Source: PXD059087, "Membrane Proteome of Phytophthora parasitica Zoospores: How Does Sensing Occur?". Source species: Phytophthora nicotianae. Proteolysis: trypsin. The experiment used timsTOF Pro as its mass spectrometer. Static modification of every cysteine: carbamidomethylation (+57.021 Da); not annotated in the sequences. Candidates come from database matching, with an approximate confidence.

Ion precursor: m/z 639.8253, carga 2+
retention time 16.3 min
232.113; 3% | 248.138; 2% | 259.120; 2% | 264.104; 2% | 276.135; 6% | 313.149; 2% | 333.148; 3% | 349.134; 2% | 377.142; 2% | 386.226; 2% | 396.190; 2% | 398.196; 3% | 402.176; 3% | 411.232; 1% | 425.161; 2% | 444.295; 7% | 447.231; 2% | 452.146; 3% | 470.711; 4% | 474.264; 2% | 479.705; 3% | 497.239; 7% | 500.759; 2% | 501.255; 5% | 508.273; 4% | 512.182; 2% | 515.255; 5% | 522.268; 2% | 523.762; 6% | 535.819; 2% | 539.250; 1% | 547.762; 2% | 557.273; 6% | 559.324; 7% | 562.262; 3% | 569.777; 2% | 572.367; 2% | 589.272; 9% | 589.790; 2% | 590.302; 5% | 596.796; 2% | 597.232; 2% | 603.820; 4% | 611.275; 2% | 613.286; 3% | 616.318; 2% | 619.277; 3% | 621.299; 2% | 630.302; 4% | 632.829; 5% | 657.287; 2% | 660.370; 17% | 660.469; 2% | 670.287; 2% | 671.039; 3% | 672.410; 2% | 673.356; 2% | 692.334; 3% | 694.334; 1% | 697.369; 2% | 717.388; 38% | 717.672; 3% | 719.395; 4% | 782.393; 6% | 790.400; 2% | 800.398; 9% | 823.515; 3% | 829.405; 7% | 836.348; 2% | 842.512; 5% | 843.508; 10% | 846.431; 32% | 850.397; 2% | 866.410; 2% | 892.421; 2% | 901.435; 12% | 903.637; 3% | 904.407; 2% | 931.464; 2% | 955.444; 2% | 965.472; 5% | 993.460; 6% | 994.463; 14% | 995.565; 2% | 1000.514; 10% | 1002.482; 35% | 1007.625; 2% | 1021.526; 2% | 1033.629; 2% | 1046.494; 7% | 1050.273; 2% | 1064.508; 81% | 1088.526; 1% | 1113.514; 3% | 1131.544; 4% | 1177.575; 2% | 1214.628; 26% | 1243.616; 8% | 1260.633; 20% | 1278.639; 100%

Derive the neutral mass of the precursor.
Using (m/z − 1.00728) × 2, the mass is 1277.636 Da.

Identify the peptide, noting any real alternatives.
* TIAM(+15.99)EGTDGLVR: almost certain, 99%

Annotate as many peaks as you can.
1278.64 parent, 1064.51 y10, 717.39 y7, 846.43 y8, 660.37 y6, 1000.51 y10-CH4SO, 497.24 y9++, 829.41 y8-NH3, 559.32 y5, 1046.49 y10-H2O, 444.30 y4, 993.46 y9, 619.28 b6, 562.26 b5, 1177.58 y11

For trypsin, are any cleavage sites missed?
Zero missed sites.

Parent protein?
ATP synthase subunit beta (AM587_10013144, W2GK80), residues 78 to 89.

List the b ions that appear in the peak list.
b5 and b6.

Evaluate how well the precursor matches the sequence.
Calculated m/z 639.8216 implies an error of +5.9 ppm.